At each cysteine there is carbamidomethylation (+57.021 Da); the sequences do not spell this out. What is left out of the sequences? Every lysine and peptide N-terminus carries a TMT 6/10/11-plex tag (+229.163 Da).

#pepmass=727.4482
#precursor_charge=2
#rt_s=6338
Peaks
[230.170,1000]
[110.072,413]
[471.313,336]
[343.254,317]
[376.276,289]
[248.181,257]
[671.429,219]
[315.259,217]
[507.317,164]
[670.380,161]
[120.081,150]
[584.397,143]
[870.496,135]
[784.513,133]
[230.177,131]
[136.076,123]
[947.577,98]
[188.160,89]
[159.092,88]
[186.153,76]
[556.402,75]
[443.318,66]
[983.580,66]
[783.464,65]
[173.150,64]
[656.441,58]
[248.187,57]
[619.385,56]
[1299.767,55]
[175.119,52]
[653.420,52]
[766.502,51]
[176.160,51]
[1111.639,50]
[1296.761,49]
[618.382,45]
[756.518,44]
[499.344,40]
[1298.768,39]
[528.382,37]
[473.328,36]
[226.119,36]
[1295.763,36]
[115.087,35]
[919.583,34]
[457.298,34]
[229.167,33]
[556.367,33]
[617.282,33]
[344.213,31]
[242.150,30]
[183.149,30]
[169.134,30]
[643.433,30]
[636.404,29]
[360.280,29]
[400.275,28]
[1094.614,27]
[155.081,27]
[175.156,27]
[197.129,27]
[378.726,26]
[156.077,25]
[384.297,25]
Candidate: LQLSLYMK
Confidence in the match: 99%
Other possibilities: n/a
Error: +2.6 ppm
Intensity explained: 62%
Bonds covered: 7 of 7
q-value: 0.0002
Ion assignments: 136.08 = imm(Y) | 230.17 = tag ion | 242.15 = int. QL | 315.26 = a1 | 343.25 = b1 | 376.28 = y1 | 443.32 = a2 | 471.31 = b2 | 507.32 = y2 | 556.40 = a3 | 584.40 = b3 | 643.43 = a4 | 653.42 = b4-H2O | 670.38 = y3 | 671.43 = b4 | 756.52 = a5 | 766.50 = b5-H2O | 783.46 = y4 | 784.51 = b5 | 870.50 = y5 | 919.58 = a6 | 947.58 = b6 | 983.58 = y6 | 1094.61 = y7-NH3 | 1111.64 = y7

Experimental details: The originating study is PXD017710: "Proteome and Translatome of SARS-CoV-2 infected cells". Source species: Homo sapiens. Sample details: run type: fraction series; material: cells; fraction: 8. Protease used: trypsin. Data were collected with HCD fragmentation on Q Exactive HF.